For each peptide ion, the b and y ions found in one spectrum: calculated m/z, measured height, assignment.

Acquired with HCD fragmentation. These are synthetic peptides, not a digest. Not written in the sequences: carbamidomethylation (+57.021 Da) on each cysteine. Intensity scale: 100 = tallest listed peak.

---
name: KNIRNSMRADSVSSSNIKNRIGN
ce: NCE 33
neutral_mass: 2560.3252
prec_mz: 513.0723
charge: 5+
mz_array: [133.061,190.082,351.206,396.208,407.748,458.242,459.267,464.770,487.253,508.286,551.802,573.303,573.310,583.288,593.809,595.318,637.325,684.008,686.859,688.368,701.405,730.375,773.891,814.489,817.407,874.429]
intensity_array: [30,5,19,18,10,7,9,4,18,12,16,100,100,16,12,38,15,5,11,17,72,16,8,11,15,22]
ann: ["y1","y2","y6 2+","b10 3+","y7 2+","b12 3+","y4","y8 2+","b13 3+","y9 2+","y10 2+","y16 3+","y5","b16 3+","b10 2+","y11 2+","b11 2+","y19 3+","b12 2+","y13 2+","y6","b13 2+","b14 2+","y7","b15 2+","b16 2+"]

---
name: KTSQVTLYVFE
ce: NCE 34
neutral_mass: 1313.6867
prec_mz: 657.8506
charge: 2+
mz_array: [148.060,230.150,295.129,317.182,323.182,379.724,394.197,445.241,461.256,510.790,544.309,557.261,645.357,758.441,921.504,1020.572,1167.641]
intensity_array: [38,1,100,1,1,1,2,2,3,1,8,1,5,23,30,24,1]
ann: ["y1","b2","y2","b3","b6 2+","b7 2+","y3","b4","b8 2+","b9 2+","b5","y4","b6","b7","b8","b9","b10"]

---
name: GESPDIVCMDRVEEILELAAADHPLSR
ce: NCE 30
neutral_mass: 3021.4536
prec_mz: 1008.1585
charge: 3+
mz_array: [175.119,187.071,274.103,305.177,398.209,433.728,469.246,472.288,486.183,525.788,590.309,599.267,609.347,646.852,680.305,698.336,724.374,744.827,795.411,809.348,865.890,866.448,922.432,937.485,960.021,986.953,1017.534,1050.569,1083.055,1163.070,1179.612,1212.604,1269.146,1292.696,1326.660,1375.186,1418.702,1617.688]
intensity_array: [19,17,11,7,5,12,12,35,3,6,3,11,100,5,4,9,22,3,31,16,11,60,5,65,5,4,6,28,5,19,23,22,5,13,5,13,4,7]
ann: ["y1","b2","b3","y5 2+","y7 2+","y8 2+","y9 2+","y4","b5","y10 2+","y11 2+","b6","y5","y12 2+","b12 2+","b7","y6","b13 2+","y7","b14 2+","b15 2+","y8","b16 2+","y9","y17 2+","b17 2+","y18 2+","y10","y19 2+","y20 2+","y11","y21 2+","y22 2+","y12","y23 2+","y24 2+","y25 2+","b14"]

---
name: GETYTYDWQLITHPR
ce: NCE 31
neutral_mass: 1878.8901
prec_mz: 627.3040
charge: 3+
mz_array: [175.119,187.071,205.119,255.643,272.172,288.119,312.185,368.727,409.231,432.756,451.182,510.278,525.796,552.230,583.309,623.362,664.841,715.365,736.446,796.896,847.420,864.505,1050.584,1165.611,1328.675,1429.722]
intensity_array: [9,70,3,4,68,28,5,2,40,3,2,100,13,3,17,96,23,45,89,13,19,41,27,26,9,5]
ann: ["y1","b2","y3 2+","y4 2+","y2","b3","y5 2+","y6 2+","y3","y7 2+","b4","y4","y8 2+","b5","y9 2+","y5","y10 2+","y11 2+","y6","y12 2+","y13 2+","y7","y8","y9","y10","y11"]

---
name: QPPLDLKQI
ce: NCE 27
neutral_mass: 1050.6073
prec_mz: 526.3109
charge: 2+
mz_array: [132.102,226.119,260.160,388.255,413.755,460.764,462.282,501.340,616.366,729.451,792.461,826.503]
intensity_array: [52,5,29,33,100,16,8,30,30,11,7,98]
ann: ["y1","b2","y2","y3","y7 2+","b8 2+","y8 2+","y4","y5","y6","b7","y7"]

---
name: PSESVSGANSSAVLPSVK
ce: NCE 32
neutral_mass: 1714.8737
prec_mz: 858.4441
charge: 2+
mz_array: [147.113,185.092,246.181,314.135,333.213,401.167,430.266,500.235,543.350,587.267,642.419,644.289,713.456,715.326,800.488,829.369,887.520,1001.563,1072.600,1074.470,1129.621,1173.538,1216.653,1286.622,1315.722,1402.754,1531.796,1618.828]
intensity_array: [9,20,8,22,7,32,100,7,30,8,7,2,5,3,6,3,7,12,6,4,19,5,42,3,7,7,2,3]
ann: ["y1","b2","y2","b3","y3","b4","y4","b5","y5","b6","y6","b7","y7","b8","y8","b9","y9","y10","y11","b12","y12","b13","y13","b14","y14","y15","y16","y17"]

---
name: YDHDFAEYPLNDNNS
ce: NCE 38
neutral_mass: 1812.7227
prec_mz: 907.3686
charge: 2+
mz_array: [106.050,220.093,279.098,334.136,416.156,531.183,563.206,678.252,749.289,773.342,878.332,936.406,1041.395]
intensity_array: [1,13,2,12,42,100,1,43,46,8,57,2,24]
ann: ["y1","y2","b2","y3","b3","b4","y5","b5","b6","y7","b7","y8","b8"]

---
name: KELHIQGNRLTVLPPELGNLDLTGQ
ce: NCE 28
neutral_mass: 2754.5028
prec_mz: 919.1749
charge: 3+
mz_array: [147.076,186.118,204.098,305.146,371.229,418.230,508.288,533.257,595.344,621.372,645.867,695.402,749.430,751.944,800.470,848.996,913.518,918.515,920.495,970.060,998.571,1055.592,1059.532,1112.134,1169.647,1226.190,1253.637,1276.713,1389.796,1502.880]
intensity_array: [28,1,20,19,1,3,6,2,2,6,7,28,2,100,10,2,33,9,2,16,11,17,2,9,27,13,13,5,2,8]
ann: ["y1","b3 2+","y2","y3","b3","y4","b4","y5","b10 2+","b5","b11 2+","b12 2+","b6","b13 2+","b14 2+","b15 2+","b16 2+","y17 2+","b8","b17 2+","b18 2+","b19 2+","y10","b20 2+","b21 2+","b22 2+","y12","b23 2+","b12","b13"]

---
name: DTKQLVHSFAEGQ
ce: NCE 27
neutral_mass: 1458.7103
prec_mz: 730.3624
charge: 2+
mz_array: [147.076,204.098,217.082,333.140,345.177,404.178,411.727,473.235,528.777,551.246,564.296,586.320,622.325,628.817,638.278,657.328,672.849,685.388,775.337,822.447,874.405,909.479,987.489,1056.547,1115.548,1127.584,1243.643,1256.627,1313.648]
intensity_array: [73,83,8,30,12,31,3,26,9,16,31,26,30,100,23,47,63,39,88,48,27,17,25,23,21,28,2,25,17]
ann: ["y1","y2","b2","y3","b3","y4","b7 2+","b4","b9 2+","y5","b10 2+","b5","y11 2+","b11 2+","y6","b12 2+","y12 2+","b6","y7","b7","y8","b8","y9","b9","y10","b10","y11","b11","b12"]

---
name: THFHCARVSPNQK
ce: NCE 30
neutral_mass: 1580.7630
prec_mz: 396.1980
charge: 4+
mz_array: [147.113,195.111,239.114,243.637,262.124,275.171,304.142,342.140,366.175,386.182,398.526,399.537,414.738,436.540,448.559,450.257,455.709,486.267,494.246,505.243,523.241,530.272,548.759,573.299,598.801,654.307,672.336,1059.536]
intensity_array: [29,6,92,8,18,7,6,5,34,39,2,23,2,17,34,24,18,26,33,12,12,76,100,7,33,23,17,2]
ann: ["y1","y3 2+","b2","y4 2+","b4 2+","y2","b7 3+","b5 2+","b9 3+","b3","b10 3+","y10 3+","y7 2+","b11 3+","y11 3+","y8 2+","b7 2+","y4","y12 3+","b8 2+","b4","y9 2+","b9 2+","y5","y10 2+","b11 2+","y11 2+","y9"]

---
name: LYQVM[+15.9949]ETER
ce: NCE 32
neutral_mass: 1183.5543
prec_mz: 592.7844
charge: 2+
mz_array: [175.119,277.155,304.162,341.147,390.681,405.209,405.213,454.711,504.282,534.252,536.242,681.287,780.356,780.360,908.414,1071.478]
intensity_array: [28,38,10,10,5,58,58,12,3,34,16,76,100,100,91,19]
ann: ["y1","b2","y2","y5 2+","y6 2+","y3","b3","y7 2+","b4","y4","y8 2+","y5","y6","b6","y7","y8"]

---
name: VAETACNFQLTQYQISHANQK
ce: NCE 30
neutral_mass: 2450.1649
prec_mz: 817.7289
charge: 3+
mz_array: [147.113,171.113,195.111,300.155,389.214,401.203,460.251,472.240,597.310,659.331,684.342,715.873,779.902,797.426,853.436,910.458,925.485,990.473,1025.992,1076.516,1088.548,1141.037,1176.556,1317.655]
intensity_array: [28,100,17,40,25,22,27,14,22,32,68,30,36,34,33,43,33,86,46,46,52,22,25,41]
ann: ["y1","b2","y3 2+","b3","y3","b4","y4","b5","y5","y11 2+","y6","y12 2+","y13 2+","y7","y14 2+","y15 2+","y8","y16 2+","y17 2+","y18 2+","y9","y19 2+","y20 2+","y11"]

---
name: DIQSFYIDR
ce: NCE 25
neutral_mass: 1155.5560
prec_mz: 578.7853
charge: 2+
mz_array: [175.119,229.118,283.650,290.146,357.177,357.184,403.230,444.209,464.730,521.272,566.293,591.277,713.362,754.341,800.394,928.452]
intensity_array: [7,34,1,14,23,23,20,9,32,2,42,2,30,2,100,70]
ann: ["y1","b2","y4 2+","y2","b3","y5 2+","y3","b4","y7 2+","y8 2+","y4","b5","y5","b6","y6","y7"]

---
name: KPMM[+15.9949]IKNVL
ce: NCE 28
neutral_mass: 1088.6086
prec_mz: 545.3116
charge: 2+
mz_array: [132.102,226.155,231.170,345.213,357.195,373.209,430.230,473.308,479.764,481.264,504.231,586.392,617.315,745.410,859.453,864.468,958.521,961.521]
intensity_array: [14,10,16,3,4,4,31,6,100,26,5,4,23,37,16,8,6,24]
ann: ["y1","b2","y2","y3","b3","b6 2+","b7 2+","y4","b8 2+","y8 2+","b4","y5","b5","b6","b7","y7","b8","y8"]